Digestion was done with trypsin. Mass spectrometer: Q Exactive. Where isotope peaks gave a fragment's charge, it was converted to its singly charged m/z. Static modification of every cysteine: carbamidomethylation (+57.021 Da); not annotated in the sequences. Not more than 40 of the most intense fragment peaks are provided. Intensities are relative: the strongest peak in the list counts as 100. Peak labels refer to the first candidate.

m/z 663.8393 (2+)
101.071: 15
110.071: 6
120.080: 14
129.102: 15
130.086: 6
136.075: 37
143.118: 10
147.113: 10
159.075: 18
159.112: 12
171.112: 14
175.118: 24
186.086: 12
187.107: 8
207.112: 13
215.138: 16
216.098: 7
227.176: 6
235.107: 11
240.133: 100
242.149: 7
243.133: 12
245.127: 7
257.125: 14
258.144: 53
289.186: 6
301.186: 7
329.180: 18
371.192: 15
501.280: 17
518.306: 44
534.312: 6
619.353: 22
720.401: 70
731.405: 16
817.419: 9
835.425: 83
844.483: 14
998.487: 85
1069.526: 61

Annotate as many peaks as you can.
120.080 -> imm. F | 136.075 -> imm. Y | 143.118 -> int VA-CO | 159.075 -> b2+ | 159.112 -> int SV-CO | 171.112 -> int VA | 175.118 -> y1+ | 187.107 -> int SV | 207.112 -> int AY-CO | 235.107 -> int AY | 240.133 -> b3-H2O+ | 245.127 -> int PF | 258.144 -> b3+ | 301.186 -> a4+ | 329.180 -> b4+ | 501.280 -> y4-NH3+ | 518.306 -> y4+ | 619.353 -> y5+ | 720.401 -> y6+ | 817.419 -> y7-H2O+ | 835.425 -> y7+ | 998.487 -> y8+ | 1069.526 -> y9+

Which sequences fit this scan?
  ASVAYDTTPFVR [99%]

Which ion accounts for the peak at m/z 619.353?
The ion at m/z 619.353 is y5+, corresponding to the last 5 residues (TPFVR), charge 1+.

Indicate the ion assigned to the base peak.
The identity of the m/z 240.133 peak is b3-H2O+: the first 3 residues (ASV), charge 1+ after loss of water.